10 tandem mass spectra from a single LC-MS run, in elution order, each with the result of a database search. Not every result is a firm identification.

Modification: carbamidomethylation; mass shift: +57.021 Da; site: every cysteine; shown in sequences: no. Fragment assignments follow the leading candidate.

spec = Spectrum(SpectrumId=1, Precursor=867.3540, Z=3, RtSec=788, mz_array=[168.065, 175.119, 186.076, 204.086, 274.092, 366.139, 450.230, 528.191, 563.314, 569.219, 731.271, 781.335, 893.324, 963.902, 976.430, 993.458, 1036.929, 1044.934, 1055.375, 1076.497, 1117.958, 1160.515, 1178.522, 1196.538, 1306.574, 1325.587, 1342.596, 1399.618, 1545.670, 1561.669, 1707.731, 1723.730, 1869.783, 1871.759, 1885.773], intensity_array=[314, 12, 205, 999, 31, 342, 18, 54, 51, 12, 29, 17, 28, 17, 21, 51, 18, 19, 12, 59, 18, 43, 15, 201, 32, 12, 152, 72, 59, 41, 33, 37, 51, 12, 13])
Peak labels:
* 168.065 = ox HexNAc-2H2O
* 175.119 = y1
* 186.076 = ox HexNAc-H2O
* 204.086 = ox HexNAc
* 366.139 = ox HexHexNAc
* 450.230 = y4
* 528.191 = ox Hex2HexNAc
* 563.314 = y5
* 781.335 = Y3++
* 993.458 = Y0
* 1196.538 = Y1
* 1342.596 = Y1+Fuc
* 1399.618 = Y2
* 1545.670 = Y2+Fuc
* 1561.669 = Y3
* 1723.730 = Y4
* 1885.773 = Y5
Match: N[Glycan:HexNAc4Hex4Fuc1]NSDISSTR
Certainty: highly likely, 90%

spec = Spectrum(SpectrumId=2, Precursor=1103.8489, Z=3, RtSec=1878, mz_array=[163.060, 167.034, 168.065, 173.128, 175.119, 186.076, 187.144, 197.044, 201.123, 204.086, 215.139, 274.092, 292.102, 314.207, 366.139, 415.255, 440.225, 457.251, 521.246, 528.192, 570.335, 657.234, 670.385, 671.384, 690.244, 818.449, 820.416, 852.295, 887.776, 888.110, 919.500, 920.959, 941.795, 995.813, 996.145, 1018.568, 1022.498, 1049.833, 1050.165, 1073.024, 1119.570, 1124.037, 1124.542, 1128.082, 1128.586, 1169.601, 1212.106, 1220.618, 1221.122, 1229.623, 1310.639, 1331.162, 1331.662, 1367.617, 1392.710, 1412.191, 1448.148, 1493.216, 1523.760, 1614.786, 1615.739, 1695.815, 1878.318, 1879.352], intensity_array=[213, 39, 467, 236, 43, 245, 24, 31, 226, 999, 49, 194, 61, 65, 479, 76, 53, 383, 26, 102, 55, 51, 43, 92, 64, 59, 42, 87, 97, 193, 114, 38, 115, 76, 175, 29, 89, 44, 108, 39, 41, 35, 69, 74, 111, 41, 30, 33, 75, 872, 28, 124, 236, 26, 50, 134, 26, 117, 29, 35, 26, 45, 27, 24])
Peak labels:
* 168.065 = ox HexNAc-2H2O
* 173.128 = a2
* 175.119 = y1
* 186.076 = ox HexNAc-H2O
* 187.144 = LT-CO internal
* 201.123 = b2
* 204.086 = ox HexNAc
* 215.139 = LT internal
* 314.207 = b3
* 366.139 = ox HexHexNAc
* 415.255 = b4
* 440.225 = y4-NH3
* 457.251 = y4
* 521.246 = PATNH internal
* 528.192 = ox Hex2HexNAc
* 570.335 = y5
* 671.384 = y6
* 818.449 = y7
* 887.776 = Y2+++
* 888.110 = Y2+++ 13C
* 919.500 = y8
* 920.959 = y17++
* 941.795 = Y3+++
* 995.813 = Y4+++
* 996.145 = Y4+++ 13C
* 1018.568 = y9
* 1049.833 = Y5+++
* 1050.165 = Y5+++ 13C
* 1128.082 = Y0++
* 1128.586 = Y0++ 13C
* 1229.623 = Y1++
* 1331.162 = Y2++
* 1331.662 = Y2++ 13C
* 1412.191 = Y3++
* 1493.216 = Y4++
Match: TVLTPATNHMGNVTFTIPANR carrying about 1054 Da of N-glycan of unsettled composition
Certainty: highly likely, 90%

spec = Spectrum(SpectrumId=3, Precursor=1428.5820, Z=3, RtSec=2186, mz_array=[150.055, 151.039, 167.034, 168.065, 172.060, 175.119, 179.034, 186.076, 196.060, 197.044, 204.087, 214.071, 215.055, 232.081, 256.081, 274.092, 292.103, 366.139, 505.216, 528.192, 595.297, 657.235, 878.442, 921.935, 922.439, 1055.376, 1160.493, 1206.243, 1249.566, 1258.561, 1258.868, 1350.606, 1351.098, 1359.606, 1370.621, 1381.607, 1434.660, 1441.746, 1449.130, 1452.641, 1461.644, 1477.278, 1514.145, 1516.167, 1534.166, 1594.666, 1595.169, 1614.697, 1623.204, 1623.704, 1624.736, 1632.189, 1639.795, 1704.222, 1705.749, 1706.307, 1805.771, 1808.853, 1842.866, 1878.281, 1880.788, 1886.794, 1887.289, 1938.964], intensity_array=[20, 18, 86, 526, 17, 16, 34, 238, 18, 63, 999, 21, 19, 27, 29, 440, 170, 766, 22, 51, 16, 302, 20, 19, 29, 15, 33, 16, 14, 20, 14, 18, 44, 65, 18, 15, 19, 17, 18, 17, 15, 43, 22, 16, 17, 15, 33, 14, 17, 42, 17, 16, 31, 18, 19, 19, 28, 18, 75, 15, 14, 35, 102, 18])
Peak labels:
* 168.065 = ox HexNAc-2H2O
* 175.119 = y1
* 186.076 = ox HexNAc-H2O
* 204.087 = ox HexNAc
* 366.139 = ox HexHexNAc
* 505.216 = b4-NH3
* 528.192 = ox Hex2HexNAc
* 595.297 = y4
* 1160.493 = y9
* 1359.606 = Y1++
* 1534.166 = Y2+Fuc++
* 1623.204 = Y4++
* 1623.704 = Y4++ 13C
* 1704.222 = Y5++
* 1880.788 = y16
Match: QQQHLFGSNVTDCSGNFCLFR carrying about 1769 Da of N-glycan of unsettled composition
Certainty: highly likely, 90%

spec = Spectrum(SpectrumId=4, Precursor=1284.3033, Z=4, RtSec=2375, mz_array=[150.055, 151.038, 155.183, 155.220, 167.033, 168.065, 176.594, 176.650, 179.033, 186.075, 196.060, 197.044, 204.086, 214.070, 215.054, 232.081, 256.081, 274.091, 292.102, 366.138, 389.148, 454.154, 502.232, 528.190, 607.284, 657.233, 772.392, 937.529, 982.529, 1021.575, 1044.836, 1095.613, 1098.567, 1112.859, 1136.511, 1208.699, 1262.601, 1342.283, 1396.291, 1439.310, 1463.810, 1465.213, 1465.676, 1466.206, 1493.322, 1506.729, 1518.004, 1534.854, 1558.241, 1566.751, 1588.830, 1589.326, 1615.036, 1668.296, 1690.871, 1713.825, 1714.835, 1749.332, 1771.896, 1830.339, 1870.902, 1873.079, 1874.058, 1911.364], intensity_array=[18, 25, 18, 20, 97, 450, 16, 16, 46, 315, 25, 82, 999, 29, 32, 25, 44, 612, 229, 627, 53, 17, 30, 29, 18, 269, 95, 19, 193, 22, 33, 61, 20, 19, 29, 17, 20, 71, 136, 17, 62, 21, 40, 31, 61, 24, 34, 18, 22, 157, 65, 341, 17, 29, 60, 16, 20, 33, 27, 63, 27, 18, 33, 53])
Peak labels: none
Match: unidentified

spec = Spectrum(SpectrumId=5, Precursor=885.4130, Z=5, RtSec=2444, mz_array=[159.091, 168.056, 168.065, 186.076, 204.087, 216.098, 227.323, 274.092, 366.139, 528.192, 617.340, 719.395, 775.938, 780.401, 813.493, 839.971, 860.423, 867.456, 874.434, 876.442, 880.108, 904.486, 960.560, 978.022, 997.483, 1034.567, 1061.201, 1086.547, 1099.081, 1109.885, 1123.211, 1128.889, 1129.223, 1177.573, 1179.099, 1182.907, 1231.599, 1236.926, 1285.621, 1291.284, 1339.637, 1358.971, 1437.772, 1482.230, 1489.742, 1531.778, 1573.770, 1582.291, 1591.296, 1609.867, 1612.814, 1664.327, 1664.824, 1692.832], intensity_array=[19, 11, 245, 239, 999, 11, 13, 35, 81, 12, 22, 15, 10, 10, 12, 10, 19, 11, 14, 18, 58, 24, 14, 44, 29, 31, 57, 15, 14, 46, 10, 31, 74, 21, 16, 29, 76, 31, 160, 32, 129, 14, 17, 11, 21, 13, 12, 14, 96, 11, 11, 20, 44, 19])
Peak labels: none
Match: no peptide assigned

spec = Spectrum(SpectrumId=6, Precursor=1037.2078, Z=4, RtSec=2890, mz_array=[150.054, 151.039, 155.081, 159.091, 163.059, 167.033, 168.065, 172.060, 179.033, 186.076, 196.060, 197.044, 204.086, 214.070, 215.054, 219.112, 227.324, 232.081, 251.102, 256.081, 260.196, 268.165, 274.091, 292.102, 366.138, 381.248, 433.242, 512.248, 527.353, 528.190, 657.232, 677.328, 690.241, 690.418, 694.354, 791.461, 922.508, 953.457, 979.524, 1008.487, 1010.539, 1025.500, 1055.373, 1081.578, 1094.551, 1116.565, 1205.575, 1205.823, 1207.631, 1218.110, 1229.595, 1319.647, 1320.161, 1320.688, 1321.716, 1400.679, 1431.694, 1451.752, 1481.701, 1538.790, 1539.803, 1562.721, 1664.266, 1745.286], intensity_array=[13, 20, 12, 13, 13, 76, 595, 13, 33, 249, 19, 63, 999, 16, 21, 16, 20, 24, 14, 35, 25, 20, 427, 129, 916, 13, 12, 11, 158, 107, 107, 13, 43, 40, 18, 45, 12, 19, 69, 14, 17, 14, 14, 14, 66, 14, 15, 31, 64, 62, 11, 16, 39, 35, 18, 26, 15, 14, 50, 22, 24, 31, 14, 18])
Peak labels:
* 155.081 = PG internal
* 168.065 = ox HexNAc-2H2O
* 186.076 = ox HexNAc-H2O
* 204.086 = ox HexNAc
* 219.112 = b2
* 260.196 = y2
* 268.165 = PGI internal
* 274.091 = ox NeuAc-H2O
* 292.102 = ox NeuAc
* 366.138 = ox HexHexNAc
* 381.248 = PGII internal
* 433.242 = b4
* 527.353 = y5
* 528.190 = ox Hex2HexNAc
* 657.232 = ox HexHexNAcNeuAc
* 677.328 = b6-NH3
* 690.418 = y6
* 694.354 = b6
* 791.461 = y7
* 922.508 = y8
* 979.524 = y9
* 1008.487 = b9-NH3
* 1025.500 = b9
* 1094.551 = y10
* 1116.565 = Y0++
* 1207.631 = y11
* 1218.110 = Y1++
* 1319.647 = Y2++
* 1400.679 = Y3++
* 1451.752 = y13
* 1481.701 = Y4++
* 1538.790 = y14
* 1539.803 = y14 13C
* 1562.721 = Y5++
Match: AFITN[Glycan:HexNAc4Hex5NeuAc1]FSMIIDGMTYPGIIK
Certainty: highly likely, 90%

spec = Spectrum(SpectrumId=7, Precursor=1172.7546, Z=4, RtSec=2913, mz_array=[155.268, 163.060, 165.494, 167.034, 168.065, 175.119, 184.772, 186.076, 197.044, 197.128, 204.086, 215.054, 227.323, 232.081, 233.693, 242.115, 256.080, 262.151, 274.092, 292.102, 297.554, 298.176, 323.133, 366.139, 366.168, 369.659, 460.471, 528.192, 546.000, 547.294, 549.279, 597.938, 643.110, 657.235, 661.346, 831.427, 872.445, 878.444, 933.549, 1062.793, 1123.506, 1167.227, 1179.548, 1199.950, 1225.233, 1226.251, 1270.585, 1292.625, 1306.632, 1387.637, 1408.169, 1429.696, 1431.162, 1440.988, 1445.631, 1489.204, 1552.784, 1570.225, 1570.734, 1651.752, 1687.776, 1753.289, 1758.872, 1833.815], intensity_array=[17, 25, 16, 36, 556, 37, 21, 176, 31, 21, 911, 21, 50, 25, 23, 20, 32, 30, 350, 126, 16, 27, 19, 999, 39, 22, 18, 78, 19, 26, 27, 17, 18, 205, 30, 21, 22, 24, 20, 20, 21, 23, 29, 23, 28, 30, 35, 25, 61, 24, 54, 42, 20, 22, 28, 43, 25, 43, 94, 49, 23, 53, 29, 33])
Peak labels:
* 168.065 = ox HexNAc-2H2O
* 175.119 = y1
* 186.076 = ox HexNAc-H2O
* 197.128 = b2-CH4SO
* 204.086 = ox HexNAc
* 262.151 = y2
* 274.092 = ox NeuAc-H2O
* 292.102 = ox NeuAc
* 366.139 = ox HexHexNAc
* 528.192 = ox Hex2HexNAc
* 547.294 = y4
* 657.235 = ox HexHexNAcNeuAc
* 661.346 = y5
* 1179.548 = y9
* 1292.625 = y10
* 1387.637 = Y1+Fuc++
* 1489.204 = Y2+Fuc++
* 1758.872 = y14-NH3
Match: M[Oxidation]LNTSSLLEQLNEQFNWVSR plus an N-glycan near 2263 Da; its composition is open
Certainty: highly likely, 90%

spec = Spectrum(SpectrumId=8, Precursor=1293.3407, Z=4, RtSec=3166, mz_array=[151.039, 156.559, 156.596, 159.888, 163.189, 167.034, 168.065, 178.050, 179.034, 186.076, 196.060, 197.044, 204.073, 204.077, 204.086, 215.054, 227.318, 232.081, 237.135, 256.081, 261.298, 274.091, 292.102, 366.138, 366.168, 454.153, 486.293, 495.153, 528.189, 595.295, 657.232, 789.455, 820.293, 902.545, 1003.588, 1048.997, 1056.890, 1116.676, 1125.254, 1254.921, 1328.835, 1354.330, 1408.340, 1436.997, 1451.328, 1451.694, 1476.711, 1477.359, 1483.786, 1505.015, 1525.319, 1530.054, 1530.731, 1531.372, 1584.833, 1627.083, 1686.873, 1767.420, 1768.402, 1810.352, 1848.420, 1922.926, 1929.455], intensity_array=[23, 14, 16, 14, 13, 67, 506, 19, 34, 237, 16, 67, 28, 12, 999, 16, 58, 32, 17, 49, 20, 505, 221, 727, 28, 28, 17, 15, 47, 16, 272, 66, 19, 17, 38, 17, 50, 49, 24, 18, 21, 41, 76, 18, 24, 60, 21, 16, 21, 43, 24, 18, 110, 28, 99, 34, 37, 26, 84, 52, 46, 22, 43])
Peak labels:
* 168.065 = ox HexNAc-2H2O
* 186.076 = ox HexNAc-H2O
* 204.086 = ox HexNAc
* 237.135 = b2
* 274.091 = ox NeuAc-H2O
* 292.102 = ox NeuAc
* 366.138 = ox HexHexNAc
* 528.189 = ox Hex2HexNAc
* 657.232 = ox HexHexNAcNeuAc
* 789.455 = y6
* 902.545 = y7
* 1003.588 = y8
* 1056.890 = Y1+++
* 1116.676 = y9
* 1328.835 = y11
* 1584.833 = Y1++
* 1767.420 = Y3++
* 1848.420 = Y4++
* 1929.455 = Y5++
Match: VHN[Glycan:HexNAc4Hex5NeuAc2]GSEILFSYFQDLVITLPFELRK
Certainty: highly likely, 90%

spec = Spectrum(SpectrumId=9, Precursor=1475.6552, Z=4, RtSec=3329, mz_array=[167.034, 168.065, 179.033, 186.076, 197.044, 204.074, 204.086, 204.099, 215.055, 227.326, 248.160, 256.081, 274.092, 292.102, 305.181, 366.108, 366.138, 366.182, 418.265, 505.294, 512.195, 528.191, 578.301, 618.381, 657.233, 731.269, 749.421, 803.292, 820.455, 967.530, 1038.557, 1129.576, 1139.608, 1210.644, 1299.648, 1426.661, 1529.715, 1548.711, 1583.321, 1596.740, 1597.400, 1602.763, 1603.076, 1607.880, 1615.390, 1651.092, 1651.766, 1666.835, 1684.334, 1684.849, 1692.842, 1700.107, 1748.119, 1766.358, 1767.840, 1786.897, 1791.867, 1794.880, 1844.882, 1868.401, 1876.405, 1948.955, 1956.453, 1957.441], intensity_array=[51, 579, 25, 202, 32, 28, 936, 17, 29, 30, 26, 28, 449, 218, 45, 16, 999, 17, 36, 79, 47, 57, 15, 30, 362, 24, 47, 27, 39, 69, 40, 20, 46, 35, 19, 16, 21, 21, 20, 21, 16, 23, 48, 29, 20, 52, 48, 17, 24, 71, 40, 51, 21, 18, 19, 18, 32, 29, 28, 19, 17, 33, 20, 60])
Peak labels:
* 168.065 = ox HexNAc-2H2O
* 186.076 = ox HexNAc-H2O
* 204.086 = ox HexNAc
* 248.160 = y2
* 274.092 = ox NeuAc-H2O
* 292.102 = ox NeuAc
* 305.181 = y3
* 366.138 = ox HexHexNAc
* 418.265 = y4
* 505.294 = y5
* 512.195 = ox HexHexNAcFuc
* 528.191 = ox Hex2HexNAc
* 578.301 = b5
* 618.381 = y6
* 657.233 = ox HexHexNAcNeuAc
* 749.421 = y7
* 820.455 = y8
* 967.530 = y9
* 1038.557 = y10
* 1139.608 = y11
* 1210.644 = y12
* 1692.842 = Y1++
* 1956.453 = Y4++
Match: QLAHQSN[Glycan:HexNAc5Hex6Fuc1NeuAc2]STNIFFSPVSIATAFAMLSLGTK picked at isotope +2
Certainty: highly likely, 90%

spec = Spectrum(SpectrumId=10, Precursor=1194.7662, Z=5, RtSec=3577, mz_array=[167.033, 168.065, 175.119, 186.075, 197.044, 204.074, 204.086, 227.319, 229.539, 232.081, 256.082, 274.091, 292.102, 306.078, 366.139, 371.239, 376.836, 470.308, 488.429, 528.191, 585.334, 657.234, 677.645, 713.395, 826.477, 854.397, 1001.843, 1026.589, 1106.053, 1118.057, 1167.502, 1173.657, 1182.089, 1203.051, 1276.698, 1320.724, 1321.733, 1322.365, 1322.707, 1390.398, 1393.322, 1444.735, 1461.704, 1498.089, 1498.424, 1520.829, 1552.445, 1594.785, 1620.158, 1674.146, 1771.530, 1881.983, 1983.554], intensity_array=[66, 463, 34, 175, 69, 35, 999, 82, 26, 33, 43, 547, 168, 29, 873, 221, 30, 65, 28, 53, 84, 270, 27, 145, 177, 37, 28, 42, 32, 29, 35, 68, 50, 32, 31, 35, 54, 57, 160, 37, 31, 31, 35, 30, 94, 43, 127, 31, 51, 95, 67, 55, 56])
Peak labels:
* 168.065 = ox HexNAc-2H2O
* 175.119 = y1
* 186.075 = ox HexNAc-H2O
* 204.086 = ox HexNAc
* 274.091 = ox NeuAc-H2O
* 292.102 = ox NeuAc
* 366.139 = ox HexHexNAc
* 371.239 = y3
* 470.308 = y4
* 528.191 = ox Hex2HexNAc
* 585.334 = y5
* 657.234 = ox HexHexNAcNeuAc
* 713.395 = y6
* 826.477 = y7
* 854.397 = b8
* 1026.589 = y9
* 1173.657 = y10
* 1320.724 = y11
* 1321.733 = y11 13C
* 1322.365 = Y1+++
* 1322.707 = Y1+++ 13C
* 1498.089 = Y4+++
* 1498.424 = Y4+++ 13C
* 1520.829 = y13
* 1881.983 = b17-H2O
Match: TEVSSNHVLIYLDKVSNQTLSLFFTVLQDVPVR carrying about 2206 Da of N-glycan of unsettled composition, taking the precursor as the M+2 isotope peak
Certainty: highly likely, 90%

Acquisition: The sample: material: plasma. The proteins had been digested by trypsin. Fragmentation was done with HCD.